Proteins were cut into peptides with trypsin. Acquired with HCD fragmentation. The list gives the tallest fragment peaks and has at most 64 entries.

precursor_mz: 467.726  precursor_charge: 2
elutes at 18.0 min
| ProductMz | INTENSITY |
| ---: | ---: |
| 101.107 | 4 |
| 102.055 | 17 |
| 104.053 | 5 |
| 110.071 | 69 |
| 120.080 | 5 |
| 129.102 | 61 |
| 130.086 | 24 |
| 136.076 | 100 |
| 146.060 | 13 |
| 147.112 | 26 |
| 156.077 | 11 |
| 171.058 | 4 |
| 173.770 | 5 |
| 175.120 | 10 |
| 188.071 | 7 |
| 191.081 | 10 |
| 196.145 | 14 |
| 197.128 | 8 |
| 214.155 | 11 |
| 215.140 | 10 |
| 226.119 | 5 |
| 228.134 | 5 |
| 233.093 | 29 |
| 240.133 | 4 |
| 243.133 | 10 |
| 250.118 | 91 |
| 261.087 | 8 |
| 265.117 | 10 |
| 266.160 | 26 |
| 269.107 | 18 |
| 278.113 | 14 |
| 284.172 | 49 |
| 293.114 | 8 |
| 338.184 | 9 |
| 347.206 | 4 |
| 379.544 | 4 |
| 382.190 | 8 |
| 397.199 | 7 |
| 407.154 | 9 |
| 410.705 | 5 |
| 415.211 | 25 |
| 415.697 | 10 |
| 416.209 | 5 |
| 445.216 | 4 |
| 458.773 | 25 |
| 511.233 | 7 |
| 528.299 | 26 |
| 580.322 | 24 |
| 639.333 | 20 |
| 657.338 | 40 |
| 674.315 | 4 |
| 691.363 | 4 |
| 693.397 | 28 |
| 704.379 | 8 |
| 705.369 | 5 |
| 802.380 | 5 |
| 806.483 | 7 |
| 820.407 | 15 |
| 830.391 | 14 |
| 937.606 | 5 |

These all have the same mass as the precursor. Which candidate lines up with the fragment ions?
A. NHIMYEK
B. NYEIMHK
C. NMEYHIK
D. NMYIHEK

It is B, NYEIMHK.

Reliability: almost certain
Identified fragments:
ion	m/z
y_1	147.11
y_2	284.17
y_3	415.21
y_4	528.30
y_5	657.34
y_6	820.41
y_6++	410.71
b_2	278.11
b_3	407.15
y_1-H2O	129.10
y_1-NH3	130.09
y_2-H2O	266.16
y_3-H2O	397.20
y_5-H2O	639.33
y_6-H2O	802.38
b_2-NH3	261.09
a_2	250.12
int EI-CO	215.14
int EI	243.13
int YE-CO	265.12
int MH	269.11
int YE	293.11
int IMH	382.19
int EIMH	511.23
Imm-K	101.11
Imm-E	102.06
Imm-M	104.05
Imm-H	110.07
Imm-Y	136.08